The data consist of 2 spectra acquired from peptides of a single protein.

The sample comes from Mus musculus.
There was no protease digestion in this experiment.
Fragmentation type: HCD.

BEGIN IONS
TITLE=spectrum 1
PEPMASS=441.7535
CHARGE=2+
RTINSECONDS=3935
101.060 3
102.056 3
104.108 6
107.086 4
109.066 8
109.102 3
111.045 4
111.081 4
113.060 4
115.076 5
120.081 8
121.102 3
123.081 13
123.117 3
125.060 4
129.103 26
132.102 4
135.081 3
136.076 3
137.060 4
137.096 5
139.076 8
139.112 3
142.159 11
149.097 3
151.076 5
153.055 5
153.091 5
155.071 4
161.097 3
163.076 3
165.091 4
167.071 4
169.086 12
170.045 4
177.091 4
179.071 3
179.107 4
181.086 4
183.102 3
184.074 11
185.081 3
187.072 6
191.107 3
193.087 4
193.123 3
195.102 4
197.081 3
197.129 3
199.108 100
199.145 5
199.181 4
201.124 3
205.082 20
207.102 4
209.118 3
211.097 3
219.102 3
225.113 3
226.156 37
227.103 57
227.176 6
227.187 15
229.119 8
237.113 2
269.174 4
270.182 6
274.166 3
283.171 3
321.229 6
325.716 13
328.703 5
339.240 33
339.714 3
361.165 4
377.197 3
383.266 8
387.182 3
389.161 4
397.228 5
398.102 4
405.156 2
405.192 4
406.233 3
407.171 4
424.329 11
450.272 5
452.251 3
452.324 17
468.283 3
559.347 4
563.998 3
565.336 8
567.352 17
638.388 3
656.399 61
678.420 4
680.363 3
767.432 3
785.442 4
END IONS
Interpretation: PEPKIIDA
ID confidence: 99%
What each peak is:
102.056 → imm(E)
187.072 → y2-18
199.108 → a2
205.082 → y2
227.103 → b2
274.166 → b5-18^2+
283.171 → b5^2+
328.703 → y6^2+
339.240 → int(PKI)
339.714 → b6^2+
397.228 → b7^2+
452.251 → b4
452.324 → int(PKII)
468.283 → int(EPKI)
559.347 → y5
565.336 → b5
567.352 → int(PKIID)
638.388 → y6-18
656.399 → y6
678.420 → b6
767.432 → y7-18
785.442 → y7

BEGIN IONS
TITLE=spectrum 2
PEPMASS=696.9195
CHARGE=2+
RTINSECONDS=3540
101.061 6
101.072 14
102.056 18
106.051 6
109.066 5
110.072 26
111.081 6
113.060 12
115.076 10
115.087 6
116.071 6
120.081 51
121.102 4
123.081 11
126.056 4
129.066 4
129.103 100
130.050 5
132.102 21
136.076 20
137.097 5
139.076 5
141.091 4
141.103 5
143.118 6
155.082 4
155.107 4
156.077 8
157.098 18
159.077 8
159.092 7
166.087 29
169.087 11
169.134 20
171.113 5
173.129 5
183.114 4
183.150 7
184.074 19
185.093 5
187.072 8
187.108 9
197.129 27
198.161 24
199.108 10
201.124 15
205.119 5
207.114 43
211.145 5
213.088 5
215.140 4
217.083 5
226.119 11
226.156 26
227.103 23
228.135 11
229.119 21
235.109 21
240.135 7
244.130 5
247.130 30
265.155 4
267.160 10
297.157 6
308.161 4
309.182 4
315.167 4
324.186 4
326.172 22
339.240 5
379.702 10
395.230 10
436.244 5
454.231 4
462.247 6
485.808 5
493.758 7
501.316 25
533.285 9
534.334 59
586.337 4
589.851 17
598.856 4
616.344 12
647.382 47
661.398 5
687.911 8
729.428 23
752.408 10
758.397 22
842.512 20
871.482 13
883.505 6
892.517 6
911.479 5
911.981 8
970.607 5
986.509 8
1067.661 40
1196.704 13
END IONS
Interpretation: VPEPKIIDAALRA
ID confidence: 99%
What each peak is:
102.056 → imm(E)
169.134 → a2
197.129 → b2
308.161 → b3-18
326.172 → b3
339.240 → int(PKI)
485.808 → y9^2+
501.316 → y5
534.334 → y10^2+
589.851 → y11-18^2+
598.856 → y11^2+
616.344 → y6
647.382 → y12^2+
687.911 → prec-18^2+
729.428 → y7
842.512 → y8
892.517 → b8
970.607 → y9
1067.661 → y10
1196.704 → y11

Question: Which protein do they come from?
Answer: Cytochrome c oxidase subunit 5A, mitochondrial (Cox5a, P12787).

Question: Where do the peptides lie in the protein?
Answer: VPEPKIIDAALRA (79-91), PEPKIIDA (80-87).

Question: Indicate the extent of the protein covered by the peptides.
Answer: Coverage 9% (13/146 residues).